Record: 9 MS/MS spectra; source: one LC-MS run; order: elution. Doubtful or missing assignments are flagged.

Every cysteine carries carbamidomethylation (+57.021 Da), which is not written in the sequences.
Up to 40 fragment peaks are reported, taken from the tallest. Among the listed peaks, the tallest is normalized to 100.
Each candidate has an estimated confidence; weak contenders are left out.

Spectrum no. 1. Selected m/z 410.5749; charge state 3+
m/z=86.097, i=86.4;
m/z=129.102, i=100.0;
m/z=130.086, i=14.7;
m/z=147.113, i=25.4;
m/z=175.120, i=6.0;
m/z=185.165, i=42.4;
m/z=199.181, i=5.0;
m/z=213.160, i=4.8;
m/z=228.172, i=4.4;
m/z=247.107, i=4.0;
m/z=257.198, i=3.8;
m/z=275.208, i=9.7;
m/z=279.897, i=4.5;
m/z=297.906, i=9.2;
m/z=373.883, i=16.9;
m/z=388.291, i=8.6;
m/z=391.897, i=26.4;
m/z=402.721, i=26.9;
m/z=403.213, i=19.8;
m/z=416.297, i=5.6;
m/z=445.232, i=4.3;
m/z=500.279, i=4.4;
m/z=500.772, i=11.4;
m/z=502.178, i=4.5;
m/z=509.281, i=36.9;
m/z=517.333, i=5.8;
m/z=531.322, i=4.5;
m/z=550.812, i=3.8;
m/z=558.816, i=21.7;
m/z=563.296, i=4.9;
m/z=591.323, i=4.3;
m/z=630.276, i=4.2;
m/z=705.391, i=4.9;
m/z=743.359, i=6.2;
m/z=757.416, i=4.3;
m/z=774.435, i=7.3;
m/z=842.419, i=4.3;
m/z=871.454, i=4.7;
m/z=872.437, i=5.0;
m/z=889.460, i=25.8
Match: LVKDQEEIKK 99%
PTMs: none
Molecular formula: C54H96N14O18
Calculated mass: 1228.7027 Da
Share of listed intensity explained: 74%
Order not fixed by the main ion series: Q5-E6
Interpreted peaks: L/I immonium at 86.10 | y1-H2O at 129.10 | y1-NH3 at 130.09 | y1 at 147.11 | a2 at 185.17 | b2 at 213.16 | internal-VK at 228.17 | y2-H2O at 257.20 | y2 at 275.21 | y3 at 388.29 | y7^2 at 445.23 | y8-H2O^2 at 500.28 | y8-NH3^2 at 500.77 | internal-DQEE at 502.18 | y8^2 at 509.28 | y4 at 517.33 | y9^2 at 558.82 | y6-NH3 at 757.42 | y6 at 774.44 | b7 at 842.42 | y7-H2O at 871.45 | y7-NH3 at 872.44 | y7 at 889.46

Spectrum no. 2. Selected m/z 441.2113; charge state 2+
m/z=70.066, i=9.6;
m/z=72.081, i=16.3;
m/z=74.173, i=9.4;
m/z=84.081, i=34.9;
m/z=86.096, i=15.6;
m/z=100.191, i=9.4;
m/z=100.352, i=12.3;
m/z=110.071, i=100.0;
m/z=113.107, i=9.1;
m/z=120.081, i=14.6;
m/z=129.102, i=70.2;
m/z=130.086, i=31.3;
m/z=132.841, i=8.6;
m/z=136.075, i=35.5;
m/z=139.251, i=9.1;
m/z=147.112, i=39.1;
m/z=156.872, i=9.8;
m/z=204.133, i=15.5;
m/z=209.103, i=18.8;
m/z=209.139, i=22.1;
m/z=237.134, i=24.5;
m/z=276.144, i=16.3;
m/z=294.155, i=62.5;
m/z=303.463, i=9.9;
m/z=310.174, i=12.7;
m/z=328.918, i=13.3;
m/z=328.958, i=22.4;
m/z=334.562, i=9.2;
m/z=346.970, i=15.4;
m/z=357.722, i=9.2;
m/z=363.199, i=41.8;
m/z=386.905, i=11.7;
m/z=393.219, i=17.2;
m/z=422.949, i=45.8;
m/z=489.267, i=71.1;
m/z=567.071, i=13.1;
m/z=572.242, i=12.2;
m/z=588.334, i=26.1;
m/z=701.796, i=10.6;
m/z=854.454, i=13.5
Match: HAESFYK 95%
PTMs: none
Molecular formula: C41H56N10O12
Calculated mass: 880.4079 Da
Share of listed intensity explained: 39%
Order not fixed by the main ion series: H1-A2, E3-F5
Interpreted peaks: K-NH3 immonium at 84.08 | H immonium at 110.07 | F immonium at 120.08 | y1-H2O at 129.10 | y1-NH3 at 130.09 | Y immonium at 136.08 | y1 at 147.11 | b2 at 209.10 | y2 at 310.17 | b5 at 572.24

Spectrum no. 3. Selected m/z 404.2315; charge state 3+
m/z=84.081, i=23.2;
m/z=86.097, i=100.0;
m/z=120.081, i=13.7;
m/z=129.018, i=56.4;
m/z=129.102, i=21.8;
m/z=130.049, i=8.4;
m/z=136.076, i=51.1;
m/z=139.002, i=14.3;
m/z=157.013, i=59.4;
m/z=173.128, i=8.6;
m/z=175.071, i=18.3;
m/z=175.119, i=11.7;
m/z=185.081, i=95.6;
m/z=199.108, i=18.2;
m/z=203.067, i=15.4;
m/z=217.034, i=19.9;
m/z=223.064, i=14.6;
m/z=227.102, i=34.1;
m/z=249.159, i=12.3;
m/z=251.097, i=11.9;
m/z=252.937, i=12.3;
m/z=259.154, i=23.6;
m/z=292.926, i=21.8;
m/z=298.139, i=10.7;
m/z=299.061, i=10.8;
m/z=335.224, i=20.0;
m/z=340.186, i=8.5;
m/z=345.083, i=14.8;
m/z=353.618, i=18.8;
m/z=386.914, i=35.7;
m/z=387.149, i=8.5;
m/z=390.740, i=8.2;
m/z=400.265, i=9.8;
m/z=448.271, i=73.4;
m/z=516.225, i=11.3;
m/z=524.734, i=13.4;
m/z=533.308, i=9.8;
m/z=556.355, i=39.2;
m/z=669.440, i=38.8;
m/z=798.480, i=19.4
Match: DSLPEIGVKPR 99%
PTMs: none
Molecular formula: C53H91N15O17
Calculated mass: 1209.6717 Da
Share of listed intensity explained: 39%
Order not fixed by the main ion series: D1-S2, G7-V8, K9-P10
Interpreted peaks: K-NH3 immonium at 84.08 | L/I immonium at 86.10 | a2 at 175.07 | y1 at 175.12 | b2 at 203.07 | b3-H2O at 298.14 | y6^2 at 335.22 | internal-LPE at 340.19 | y7-H2O^2 at 390.74 | y3 at 400.27 | y8^2 at 448.27 | y5 at 556.36 | y6 at 669.44 | y7 at 798.48

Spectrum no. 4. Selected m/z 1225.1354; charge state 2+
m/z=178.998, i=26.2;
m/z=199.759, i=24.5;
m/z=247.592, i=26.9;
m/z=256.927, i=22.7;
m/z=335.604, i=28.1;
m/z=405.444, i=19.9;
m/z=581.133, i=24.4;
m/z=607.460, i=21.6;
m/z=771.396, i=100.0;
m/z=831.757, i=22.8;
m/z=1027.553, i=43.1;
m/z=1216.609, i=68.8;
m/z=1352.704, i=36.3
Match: ASIRDLDQKPLDEKEYSSLNK 60%
Interpreted peaks: b7 at 771.40 | b9 at 1027.55 | precursor-NH3^2 at 1216.61 | b12 at 1352.70

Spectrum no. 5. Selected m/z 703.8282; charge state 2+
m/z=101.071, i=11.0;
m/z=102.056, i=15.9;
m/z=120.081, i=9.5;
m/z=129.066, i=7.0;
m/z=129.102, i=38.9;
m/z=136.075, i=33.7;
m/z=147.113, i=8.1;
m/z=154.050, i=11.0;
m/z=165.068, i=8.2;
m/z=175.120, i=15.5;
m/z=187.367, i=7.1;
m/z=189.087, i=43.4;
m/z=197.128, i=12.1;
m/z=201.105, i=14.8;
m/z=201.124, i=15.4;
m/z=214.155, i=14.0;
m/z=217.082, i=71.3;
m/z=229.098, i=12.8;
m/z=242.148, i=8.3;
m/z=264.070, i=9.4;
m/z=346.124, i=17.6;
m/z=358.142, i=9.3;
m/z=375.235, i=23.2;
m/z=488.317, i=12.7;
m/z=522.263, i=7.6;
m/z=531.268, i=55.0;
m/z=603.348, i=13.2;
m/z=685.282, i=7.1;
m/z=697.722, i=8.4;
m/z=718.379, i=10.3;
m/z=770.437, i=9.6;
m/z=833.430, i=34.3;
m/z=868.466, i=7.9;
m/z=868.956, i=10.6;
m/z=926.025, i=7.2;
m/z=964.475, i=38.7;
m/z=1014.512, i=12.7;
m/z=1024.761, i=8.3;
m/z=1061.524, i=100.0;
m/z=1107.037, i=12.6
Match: SEEPMETDISLR 99%
PTMs: none
Molecular formula: C57H95N15O24S
Calculated mass: 1405.6395 Da
Share of listed intensity explained: 65%
Order not fixed by the main ion series: S1-E2, E6-T7, S10-L11
Interpreted peaks: E immonium at 102.06 | y1 at 175.12 | a2 at 189.09 | internal-PM-CO at 201.11 | internal-IS at 201.12 | b2 at 217.08 | internal-PM at 229.10 | b3 at 346.12 | internal-EPM at 358.14 | y3 at 375.24 | y4 at 488.32 | y9-H2O^2 at 522.26 | y9^2 at 531.27 | y5 at 603.35 | y7 at 833.43 | y8 at 964.48 | y9 at 1061.52

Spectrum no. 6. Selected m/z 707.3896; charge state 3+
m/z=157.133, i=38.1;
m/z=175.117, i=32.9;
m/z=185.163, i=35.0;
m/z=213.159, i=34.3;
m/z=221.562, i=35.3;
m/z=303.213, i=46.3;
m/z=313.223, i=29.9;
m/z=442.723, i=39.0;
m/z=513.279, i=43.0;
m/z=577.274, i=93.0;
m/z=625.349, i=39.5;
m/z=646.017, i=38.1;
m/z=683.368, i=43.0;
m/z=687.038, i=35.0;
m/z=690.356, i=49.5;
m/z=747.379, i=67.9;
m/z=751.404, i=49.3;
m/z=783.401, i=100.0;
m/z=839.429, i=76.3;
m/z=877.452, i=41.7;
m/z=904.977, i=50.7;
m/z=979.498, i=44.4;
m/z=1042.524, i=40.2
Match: IAKLEPEALLTGHGIPM[+15.9949]TGR 90%
PTMs: oxidation on M17
Molecular formula: C93H158N26O28S
Calculated mass: 2119.1460 Da
Share of listed intensity explained: 56%
Order not fixed by the main ion series: I1-A2, L4-E5, P6-G12, P16-G19
Interpreted peaks: a2 at 157.13 | y1 at 175.12 | b3 at 313.22 | y8^2 at 442.72 | y5-CH4SO at 513.28 | y5 at 577.27 | internal-PEALLT at 625.35 | y18^3 at 646.02 | y6 at 690.36 | y7 at 747.38 | y15-CH4SO^2 at 751.40 | y15^2 at 783.40

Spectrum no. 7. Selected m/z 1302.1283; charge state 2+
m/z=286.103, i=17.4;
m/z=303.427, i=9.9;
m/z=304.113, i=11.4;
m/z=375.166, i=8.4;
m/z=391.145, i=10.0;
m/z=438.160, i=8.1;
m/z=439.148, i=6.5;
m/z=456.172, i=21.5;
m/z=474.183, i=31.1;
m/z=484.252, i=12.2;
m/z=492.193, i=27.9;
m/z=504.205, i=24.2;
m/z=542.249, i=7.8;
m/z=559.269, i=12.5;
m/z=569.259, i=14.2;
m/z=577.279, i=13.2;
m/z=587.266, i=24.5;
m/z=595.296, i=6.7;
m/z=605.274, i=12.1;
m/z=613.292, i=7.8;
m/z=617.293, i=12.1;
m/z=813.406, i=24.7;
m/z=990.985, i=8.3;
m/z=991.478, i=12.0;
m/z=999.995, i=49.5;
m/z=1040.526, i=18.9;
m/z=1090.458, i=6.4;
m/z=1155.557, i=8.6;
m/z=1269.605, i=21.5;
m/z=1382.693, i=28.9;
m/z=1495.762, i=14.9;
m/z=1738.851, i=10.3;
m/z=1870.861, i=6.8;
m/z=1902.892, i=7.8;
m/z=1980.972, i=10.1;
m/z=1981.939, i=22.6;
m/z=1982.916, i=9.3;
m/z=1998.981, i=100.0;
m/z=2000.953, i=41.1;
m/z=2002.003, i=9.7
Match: STSDTIPYNEILNDNISLEHEAK 95%
PTMs: none
Molecular formula: C111H175N29O43
Calculated mass: 2602.2399 Da
Share of listed intensity explained: 77%
Order not fixed by the main ion series: S1-D4, P7-Y8, N9-E10, N15-I16, S17-L18, H20-K23
Interpreted peaks: internal-TSD-H2O at 286.10 | internal-TSD at 304.11 | internal-PYN at 375.17 | b4 at 391.15 | b5-H2O at 474.18 | y4 at 484.25 | b5 at 492.19 | internal-PYNE at 504.21 | a6 at 577.28 | b6-H2O at 587.27 | b6 at 605.27 | y5 at 613.29 | internal-PYNEI at 617.29 | y7 at 813.41 | y17-H2O^2 at 990.99 | y17-NH3^2 at 991.48 | y17^2 at 1000.00 | y9 at 1040.53 | b10-H2O at 1090.46 | y10 at 1155.56 | y11 at 1269.61 | y12 at 1382.69 | y13 at 1495.76 | y15 at 1738.85 | y17-H2O at 1980.97 | y17-NH3 at 1981.94 | y17 at 1998.98

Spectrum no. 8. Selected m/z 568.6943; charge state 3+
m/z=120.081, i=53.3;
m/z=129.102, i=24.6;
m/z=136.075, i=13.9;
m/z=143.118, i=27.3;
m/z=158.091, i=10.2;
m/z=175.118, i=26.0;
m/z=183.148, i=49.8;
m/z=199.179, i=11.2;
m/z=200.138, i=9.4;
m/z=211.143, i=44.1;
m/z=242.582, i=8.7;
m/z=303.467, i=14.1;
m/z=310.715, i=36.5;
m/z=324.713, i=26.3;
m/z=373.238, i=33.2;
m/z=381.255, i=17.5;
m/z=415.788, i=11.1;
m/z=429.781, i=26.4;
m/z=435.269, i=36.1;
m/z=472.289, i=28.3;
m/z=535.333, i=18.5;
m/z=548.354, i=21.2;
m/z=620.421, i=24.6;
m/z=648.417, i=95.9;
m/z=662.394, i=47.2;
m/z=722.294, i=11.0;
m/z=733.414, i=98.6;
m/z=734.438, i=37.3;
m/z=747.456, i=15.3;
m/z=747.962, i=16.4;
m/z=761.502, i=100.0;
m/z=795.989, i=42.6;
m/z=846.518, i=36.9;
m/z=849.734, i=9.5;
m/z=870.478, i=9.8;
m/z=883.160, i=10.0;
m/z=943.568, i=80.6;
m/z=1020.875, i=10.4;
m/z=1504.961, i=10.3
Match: LPARPILPLANLFLR 99%
PTMs: none
Molecular formula: C82H138N22O17
Calculated mass: 1703.0610 Da
Share of listed intensity explained: 65%
Order not fixed by the main ion series: A3-P5, L9-A10, F13-L14
Interpreted peaks: F immonium at 120.08 | y1-NH3 at 158.09 | y1 at 175.12 | a2 at 183.15 | b2 at 211.14 | b6^2 at 324.71 | b7^2 at 381.26 | b8^2 at 429.78 | y3 at 435.27 | y8^2 at 472.29 | b5 at 535.33 | y4 at 548.35 | a6 at 620.42 | b6 at 648.42 | y5 at 662.39 | b7 at 761.50 | y14^2 at 795.99 | y7 at 846.52 | y8 at 943.57

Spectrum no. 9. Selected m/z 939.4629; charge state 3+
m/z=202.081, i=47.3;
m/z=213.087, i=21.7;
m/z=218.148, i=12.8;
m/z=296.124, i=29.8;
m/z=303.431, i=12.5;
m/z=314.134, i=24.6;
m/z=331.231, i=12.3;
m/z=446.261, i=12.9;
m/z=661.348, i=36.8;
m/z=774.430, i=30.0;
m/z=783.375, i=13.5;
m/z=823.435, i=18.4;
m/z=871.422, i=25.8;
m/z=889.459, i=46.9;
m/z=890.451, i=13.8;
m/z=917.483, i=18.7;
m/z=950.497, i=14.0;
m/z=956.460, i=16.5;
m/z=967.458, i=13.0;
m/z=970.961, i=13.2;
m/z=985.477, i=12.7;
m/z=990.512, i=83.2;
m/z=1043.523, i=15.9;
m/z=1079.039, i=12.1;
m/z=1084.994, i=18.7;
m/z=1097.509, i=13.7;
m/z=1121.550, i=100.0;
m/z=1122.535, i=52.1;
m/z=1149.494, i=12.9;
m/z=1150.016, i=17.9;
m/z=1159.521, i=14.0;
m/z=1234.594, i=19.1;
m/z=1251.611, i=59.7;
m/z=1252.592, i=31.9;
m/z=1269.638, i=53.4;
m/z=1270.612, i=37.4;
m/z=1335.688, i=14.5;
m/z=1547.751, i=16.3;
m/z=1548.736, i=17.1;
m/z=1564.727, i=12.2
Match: SNLGNDVFHITAPDTIMTDLSQDLAK 90%
PTMs: none
Molecular formula: C121H194N32O43S
Calculated mass: 2815.3698 Da
Share of listed intensity explained: 65%
Order not fixed by the main ion series: S1-N2, G4-A12, P13-D14, T15-I16, S21-Q22, A25-K26
Interpreted peaks: b2 at 202.08 | internal-PD at 213.09 | y2 at 218.15 | internal-PDT-H2O at 296.12 | internal-PDT at 314.13 | y3 at 331.23 | y4 at 446.26 | y6 at 661.35 | y7 at 774.43 | b15-NH3^2 at 783.38 | y8 at 889.46 | y9 at 990.51 | y10 at 1121.55 | b23-H2O^2 at 1234.59 | y23^2 at 1251.61 | b12-NH3 at 1252.59 | b12 at 1269.64 | y12 at 1335.69 | y14 at 1547.75 | b15-H2O at 1564.73

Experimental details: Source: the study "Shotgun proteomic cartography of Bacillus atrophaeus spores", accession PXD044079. The material is from Bacillus atrophaeus ATCC 9372. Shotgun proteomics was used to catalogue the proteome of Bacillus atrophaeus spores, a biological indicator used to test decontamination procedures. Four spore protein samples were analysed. Sample details: strain: ATCC 9372; material: spores; extract: SDS-PAGE single band, trypsin digest. Digestion of the proteins employed trypsin. Spectra were acquired on Q Exactive HF.